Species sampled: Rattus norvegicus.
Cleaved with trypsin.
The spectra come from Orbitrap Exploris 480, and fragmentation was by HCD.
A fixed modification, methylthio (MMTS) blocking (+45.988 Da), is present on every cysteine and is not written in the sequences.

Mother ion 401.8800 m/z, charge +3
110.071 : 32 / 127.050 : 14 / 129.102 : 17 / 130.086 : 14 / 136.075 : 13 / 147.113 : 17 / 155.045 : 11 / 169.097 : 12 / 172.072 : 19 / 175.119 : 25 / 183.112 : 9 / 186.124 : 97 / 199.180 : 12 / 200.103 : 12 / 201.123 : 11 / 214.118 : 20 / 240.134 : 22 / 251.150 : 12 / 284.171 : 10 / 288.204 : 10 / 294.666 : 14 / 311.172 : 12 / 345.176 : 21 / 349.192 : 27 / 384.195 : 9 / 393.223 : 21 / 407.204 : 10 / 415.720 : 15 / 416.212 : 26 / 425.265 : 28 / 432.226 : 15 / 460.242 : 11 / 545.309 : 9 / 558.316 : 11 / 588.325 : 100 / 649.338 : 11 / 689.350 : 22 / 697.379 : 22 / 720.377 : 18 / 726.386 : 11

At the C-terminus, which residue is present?
Lysine, symbol K.

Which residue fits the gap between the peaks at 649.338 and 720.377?
gap=71.039; residue=alanine (A); residue mass=71.037

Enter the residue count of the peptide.
Residue count: 11.

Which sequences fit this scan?
GNLAQAVEHHK
Estimated confidence: 0.99

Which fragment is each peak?
m/z 110.071: immonium H
m/z 129.102: y1-H2O
m/z 130.086: y1-NH3
m/z 147.113: y1
m/z 155.045: b2-NH3
m/z 172.072: b2
m/z 284.171: y2
m/z 415.720: y7-H2O++
m/z 416.212: y7-NH3++
m/z 460.242: y8++
m/z 649.338: y5
m/z 720.377: y6

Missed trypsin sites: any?
None.

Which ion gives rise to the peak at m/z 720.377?
m/z 720.377 is labelled y6, which refers to the last 6 residues (AVEHHK), charge 1+.

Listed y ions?
y1, y2, y5, y6 and y8.